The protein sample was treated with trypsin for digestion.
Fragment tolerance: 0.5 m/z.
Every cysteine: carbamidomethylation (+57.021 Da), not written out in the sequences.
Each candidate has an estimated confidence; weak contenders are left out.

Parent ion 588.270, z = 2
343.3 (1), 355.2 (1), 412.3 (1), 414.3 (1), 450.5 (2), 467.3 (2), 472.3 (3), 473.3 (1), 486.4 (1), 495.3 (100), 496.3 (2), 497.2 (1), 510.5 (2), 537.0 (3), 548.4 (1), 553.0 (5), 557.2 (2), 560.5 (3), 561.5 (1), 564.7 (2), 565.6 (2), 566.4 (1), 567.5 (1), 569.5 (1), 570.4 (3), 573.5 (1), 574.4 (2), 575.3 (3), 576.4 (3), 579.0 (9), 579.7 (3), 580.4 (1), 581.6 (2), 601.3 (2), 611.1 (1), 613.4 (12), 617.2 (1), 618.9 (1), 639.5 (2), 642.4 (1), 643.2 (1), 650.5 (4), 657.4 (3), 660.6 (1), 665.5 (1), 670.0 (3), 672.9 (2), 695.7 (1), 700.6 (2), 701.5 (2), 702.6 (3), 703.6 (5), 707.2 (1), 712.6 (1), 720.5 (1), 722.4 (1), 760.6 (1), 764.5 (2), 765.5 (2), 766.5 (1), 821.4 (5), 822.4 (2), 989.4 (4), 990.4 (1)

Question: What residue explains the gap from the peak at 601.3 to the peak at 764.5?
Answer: Observed 163.2, residue mass 163.1, matched to tyrosine (Y).

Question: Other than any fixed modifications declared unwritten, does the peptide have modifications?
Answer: No.

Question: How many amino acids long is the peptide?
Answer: The peptide has 11 residues.

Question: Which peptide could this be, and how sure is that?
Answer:
1. ADPAGYFSGYK - 99%

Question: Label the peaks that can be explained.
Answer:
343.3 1 ?
355.2 1 ?
412.3 1 ?
414.3 1 ?
450.5 2 ?
467.3 2 ?
472.3 3 ?
473.3 1 ?
486.4 1 ?
495.3 100 y9^2
496.3 2 ?
497.2 1 ?
510.5 2 ?
537.0 3 ?
548.4 1 ?
553.0 5 y10^2
557.2 2 ?
560.5 3 ?
561.5 1 ?
564.7 2 ?
565.6 2 ?
566.4 1 ?
567.5 1 ?
569.5 1 ?
570.4 3 ?
573.5 1 ?
574.4 2 ?
575.3 3 b6
576.4 3 ?
579.0 9 p-18^2
579.7 3 ?
580.4 1 ?
581.6 2 ?
601.3 2 y5
611.1 1 ?
613.4 12 ?
617.2 1 ?
618.9 1 ?
639.5 2 ?
642.4 1 ?
643.2 1 ?
650.5 4 ?
657.4 3 ?
660.6 1 ?
665.5 1 ?
670.0 3 ?
672.9 2 ?
695.7 1 ?
700.6 2 ?
701.5 2 ?
702.6 3 ?
703.6 5 ?
707.2 1 ?
712.6 1 ?
720.5 1 ?
722.4 1 ?
760.6 1 ?
764.5 2 y6
765.5 2 ?
766.5 1 ?
821.4 5 y7
822.4 2 y7 isotope
989.4 4 y9
990.4 1 y9 isotope

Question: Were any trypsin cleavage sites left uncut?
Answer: None present.

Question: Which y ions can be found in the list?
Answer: y5, y6, y7, y9 and y10.

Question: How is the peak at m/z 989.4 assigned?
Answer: The peak at m/z 989.4 comes from y9, that is, the last 9 residues (PAGYFSGYK), charge 1+.